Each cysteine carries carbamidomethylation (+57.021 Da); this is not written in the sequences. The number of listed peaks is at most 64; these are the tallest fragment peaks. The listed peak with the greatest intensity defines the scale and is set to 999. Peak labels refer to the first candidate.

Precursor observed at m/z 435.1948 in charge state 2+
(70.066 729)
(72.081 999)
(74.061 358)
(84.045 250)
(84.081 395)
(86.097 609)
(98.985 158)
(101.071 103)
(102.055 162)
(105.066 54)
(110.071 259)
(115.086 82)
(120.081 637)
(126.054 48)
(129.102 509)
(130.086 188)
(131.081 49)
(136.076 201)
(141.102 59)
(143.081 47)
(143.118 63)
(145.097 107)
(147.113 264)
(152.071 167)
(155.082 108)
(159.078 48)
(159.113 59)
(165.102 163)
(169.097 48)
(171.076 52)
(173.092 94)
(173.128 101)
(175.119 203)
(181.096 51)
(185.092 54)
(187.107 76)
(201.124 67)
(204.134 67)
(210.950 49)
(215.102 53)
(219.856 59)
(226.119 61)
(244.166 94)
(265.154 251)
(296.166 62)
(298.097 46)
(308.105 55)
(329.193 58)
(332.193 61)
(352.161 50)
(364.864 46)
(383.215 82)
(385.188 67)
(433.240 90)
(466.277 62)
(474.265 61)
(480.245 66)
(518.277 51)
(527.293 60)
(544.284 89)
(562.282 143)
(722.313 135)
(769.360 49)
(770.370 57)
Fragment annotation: y1 (147.113), y2 (204.134), y4 (332.193), y5 (433.240), y6 (562.282), y7 (722.313), b2 (308.105), y1-H2O (129.102), y1-NH3 (130.086), y2-NH3 (187.107), imm. T (74.061), imm. E-H2O (84.045), imm. K-NH3 (84.081), imm. E (102.055), imm. F (120.081)
Candidates, best first:
#1 FCETGAGK (prob. 0.95)
Modified residues: only the fixed ones; Share of listed intensity explained: 35%; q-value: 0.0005; Species: Homo sapiens; Neutral mass: 868.375 Da; Cleavage: one end was not made by the enzyme

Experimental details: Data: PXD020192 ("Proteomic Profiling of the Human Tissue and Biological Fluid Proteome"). Species of origin: Homo sapiens. Experimental condition: material: frontal cortex; clinical group: normal. Proteolytic enzyme: trypsin. The spectra come from Q Exactive HF, and fragmentation was by HCD.